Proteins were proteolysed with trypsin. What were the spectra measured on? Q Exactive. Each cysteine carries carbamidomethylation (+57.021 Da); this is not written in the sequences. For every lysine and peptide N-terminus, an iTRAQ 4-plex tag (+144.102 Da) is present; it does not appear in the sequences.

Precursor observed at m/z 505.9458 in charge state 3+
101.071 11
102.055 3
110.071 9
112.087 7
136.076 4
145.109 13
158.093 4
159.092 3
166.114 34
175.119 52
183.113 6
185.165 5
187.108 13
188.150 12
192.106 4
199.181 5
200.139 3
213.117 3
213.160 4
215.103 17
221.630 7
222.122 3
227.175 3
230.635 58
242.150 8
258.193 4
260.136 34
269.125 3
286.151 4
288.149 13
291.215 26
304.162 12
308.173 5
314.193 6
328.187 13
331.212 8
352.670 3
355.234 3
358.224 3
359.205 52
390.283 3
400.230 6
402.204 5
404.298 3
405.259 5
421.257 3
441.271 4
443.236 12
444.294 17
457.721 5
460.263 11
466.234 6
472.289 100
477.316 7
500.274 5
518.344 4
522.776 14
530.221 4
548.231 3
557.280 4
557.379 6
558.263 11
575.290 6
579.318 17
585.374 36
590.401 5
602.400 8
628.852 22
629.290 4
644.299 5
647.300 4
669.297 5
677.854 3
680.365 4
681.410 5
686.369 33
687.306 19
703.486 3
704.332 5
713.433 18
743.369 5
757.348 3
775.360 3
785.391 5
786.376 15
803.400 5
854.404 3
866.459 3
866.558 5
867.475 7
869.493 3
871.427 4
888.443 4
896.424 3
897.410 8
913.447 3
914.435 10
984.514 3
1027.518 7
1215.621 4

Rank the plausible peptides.
DVLLQVEDERR 0.99

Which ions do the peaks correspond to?
101.071 immonium Q
102.055 immonium E
112.087 immonium R-17
145.109 tag ion
158.093 y1-17
166.114 y2(2+)
175.119 y1
185.165 VL-28 internal
199.181 LL-28 internal
213.160 VL internal
221.630 y3-18(2+)
222.122 y3-17(2+)
227.175 LL internal
230.635 y3(2+)
242.150 LQ internal
260.136 b1
286.151 ER internal
288.149 y4(2+)
314.193 y2-17
331.212 a2
352.670 y5(2+)
355.234 LLQ internal
359.205 b2
402.204 y6(2+)
443.236 y3-17
444.294 a3
457.721 y7-17(2+)
460.263 y3
466.234 y7(2+)
472.289 b3
500.274 precursor-17(3+)
522.776 y8(2+)
530.221 EDER internal
557.280 y4-18
557.379 a4
558.263 y4-17
575.290 y4
579.318 y9(2+)
585.374 b4
628.852 y10(2+)
687.306 y5-17
704.332 y5
713.433 b5
785.391 y6-18
786.376 y6-17
803.400 y6
913.447 y7-18
914.435 y7-17
1027.518 y8-17

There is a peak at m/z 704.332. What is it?
m/z 704.332 is y5: the last 5 residues (EDERR), charge 1+.